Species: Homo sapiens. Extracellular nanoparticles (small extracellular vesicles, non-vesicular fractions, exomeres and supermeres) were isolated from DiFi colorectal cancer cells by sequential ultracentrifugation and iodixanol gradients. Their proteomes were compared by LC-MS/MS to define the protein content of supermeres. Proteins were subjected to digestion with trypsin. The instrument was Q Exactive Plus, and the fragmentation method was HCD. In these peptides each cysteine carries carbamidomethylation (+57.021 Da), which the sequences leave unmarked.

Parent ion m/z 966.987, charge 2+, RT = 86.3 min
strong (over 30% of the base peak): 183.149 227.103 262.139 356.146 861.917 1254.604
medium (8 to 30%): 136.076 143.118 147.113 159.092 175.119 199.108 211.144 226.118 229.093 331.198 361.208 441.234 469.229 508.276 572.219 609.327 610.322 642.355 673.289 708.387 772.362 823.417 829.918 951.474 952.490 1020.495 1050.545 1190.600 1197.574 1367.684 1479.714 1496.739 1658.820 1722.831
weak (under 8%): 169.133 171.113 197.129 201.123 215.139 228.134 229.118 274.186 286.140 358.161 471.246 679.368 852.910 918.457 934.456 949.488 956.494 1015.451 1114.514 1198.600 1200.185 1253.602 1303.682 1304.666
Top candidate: PIPEELGM(ox)VQDVTFVDK (99%)
PTMs: oxidation on M8
Calculated mass: 1931.9550 Da
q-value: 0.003
Taxon: Homo sapiens
Fragment ions: {"861.917": "y15++", "183.149": "a2", "356.146": "int(PEE)", "227.103": "int(PE)", "262.139": "y2", "1254.604": "y11", "211.144": "b2", "469.229": "int(IPEE)", "609.327": "y5", "147.113": "y1", "1722.831": "y15", "829.918": "y15-CH4SO++", "361.208": "y3", "951.474": "y8", "1050.545": "y9", "199.108": "int(PE-CO)", "1190.600": "y11-CH4SO", "508.276": "y4", "823.417": "y7", "708.387": "y6", "1367.684": "y12", "1496.739": "y13", "1197.574": "y10", "1658.820": "y15-CH4SO", "143.118": "int(LG-CO)", "673.289": "int(PEELGM(ox))", "1479.714": "y13-NH3", "934.456": "y8-NH3", "201.123": "int(VT)", "852.910": "y15-H2O++", "228.134": "int(VQ)", "679.368": "b6", "171.113": "int(LG)", "1303.682": "y12-CH4SO", "918.457": "y16++"}